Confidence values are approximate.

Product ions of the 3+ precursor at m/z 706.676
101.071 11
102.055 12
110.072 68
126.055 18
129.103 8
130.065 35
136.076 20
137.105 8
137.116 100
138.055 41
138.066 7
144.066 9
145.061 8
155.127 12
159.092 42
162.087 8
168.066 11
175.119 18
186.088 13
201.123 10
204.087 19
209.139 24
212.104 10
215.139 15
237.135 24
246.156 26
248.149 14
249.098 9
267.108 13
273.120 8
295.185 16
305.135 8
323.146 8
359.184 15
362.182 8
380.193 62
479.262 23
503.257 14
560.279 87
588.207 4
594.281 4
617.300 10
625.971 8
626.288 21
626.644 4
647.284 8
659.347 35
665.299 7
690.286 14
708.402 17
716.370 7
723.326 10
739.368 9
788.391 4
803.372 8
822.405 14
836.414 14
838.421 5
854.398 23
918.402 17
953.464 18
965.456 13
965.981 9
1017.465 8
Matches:
  LEHVVEEEK[Label:13C(6)15N(2)]VDISEDGM[Oxidation]K[Label:13C(6)15N(2)] (prob. 99%)
Chemical formula: C76[13C]12H144N18[15N]4O35S; Backbone bonds with an ion: 11 of 17; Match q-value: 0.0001; Protein match: Replication factor C subunit 5 (RFC5, P40937); Location: 186-203; Order not shown by the fragments: L1-E2, V5-E7, S13-D15, G16-M17
Labelled peaks:
m/z 102.055: E immonium
m/z 110.072: H immonium
m/z 137.116: y1-H2O
m/z 155.127: y1
m/z 215.139: a2
m/z 295.185: y3-CH4SO
m/z 359.184: y3
m/z 362.182: b3-H2O
m/z 380.193: b3
m/z 479.262: b4
m/z 625.971: y16^3
m/z 626.288: y6-CH4SO
m/z 690.286: y6
m/z 739.368: y7-CH4SO
m/z 803.372: y7
m/z 836.414: b7
m/z 854.398: y8-CH4SO
m/z 918.402: y8
m/z 953.464: y9-CH4SO
m/z 965.456: b8
m/z 1017.465: y9

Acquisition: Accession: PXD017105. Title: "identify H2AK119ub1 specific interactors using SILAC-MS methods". Sample: Homo sapiens. Experimental condition: strain: HEK293T; material: nuclear extract pull-down; extract: mononucleosome pull-down, in-gel digest; bait: H2AK119ub1 mononucleosome and unmodified H2A mononucleosome mixed. Digest: trypsin. Data were collected with HCD fragmentation on Q Exactive.